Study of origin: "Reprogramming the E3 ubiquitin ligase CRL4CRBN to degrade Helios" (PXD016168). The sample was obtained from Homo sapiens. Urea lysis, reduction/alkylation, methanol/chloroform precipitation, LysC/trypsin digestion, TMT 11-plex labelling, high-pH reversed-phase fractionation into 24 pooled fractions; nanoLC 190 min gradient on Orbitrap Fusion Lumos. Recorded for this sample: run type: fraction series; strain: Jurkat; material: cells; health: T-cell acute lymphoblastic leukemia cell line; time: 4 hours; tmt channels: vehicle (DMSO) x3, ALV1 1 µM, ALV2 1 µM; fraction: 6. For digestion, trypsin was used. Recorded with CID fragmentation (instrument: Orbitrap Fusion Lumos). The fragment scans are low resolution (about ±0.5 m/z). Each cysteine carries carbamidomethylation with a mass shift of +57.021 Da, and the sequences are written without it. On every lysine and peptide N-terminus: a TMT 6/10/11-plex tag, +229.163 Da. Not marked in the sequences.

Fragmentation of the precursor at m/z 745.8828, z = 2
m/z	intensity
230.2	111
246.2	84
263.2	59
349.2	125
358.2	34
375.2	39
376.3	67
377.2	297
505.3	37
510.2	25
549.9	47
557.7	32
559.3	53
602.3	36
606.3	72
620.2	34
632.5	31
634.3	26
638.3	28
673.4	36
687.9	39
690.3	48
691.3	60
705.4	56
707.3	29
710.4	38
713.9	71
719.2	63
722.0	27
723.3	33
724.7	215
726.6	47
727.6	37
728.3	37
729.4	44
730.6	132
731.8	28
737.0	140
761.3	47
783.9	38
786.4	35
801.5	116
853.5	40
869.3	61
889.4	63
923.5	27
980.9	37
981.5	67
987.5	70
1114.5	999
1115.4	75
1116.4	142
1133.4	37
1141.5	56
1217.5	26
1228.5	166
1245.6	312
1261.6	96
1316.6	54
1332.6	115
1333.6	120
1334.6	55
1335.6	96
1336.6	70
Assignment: FPQQAWEEAR - 0.99
PTMs: only the fixed ones
Molecular formula: C65[13C]4H100N17[15N]O19
Monoisotopic mass: 1489.7517 Da
Matched intensity: 55%
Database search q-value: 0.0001
Organism: Homo sapiens
Observed mass: 1489.751 Da
Order not shown by the fragments: P2-Q3
Marked peaks: y2 (246.2) | a1 (349.2) | y3-17 (358.2) | y3 (375.2) | b1 (377.2) | b3 (602.3) | y5 (690.3) | b4 (730.6) | precursor-18^2 (737.0) | y6 (761.3) | b5 (801.5) | y7 (889.4) | b6 (987.5) | y9 (1114.5) | y9 13C (1115.4) | b7 (1116.4) | b8-17 (1228.5) | b8 (1245.6) | b9 (1316.6)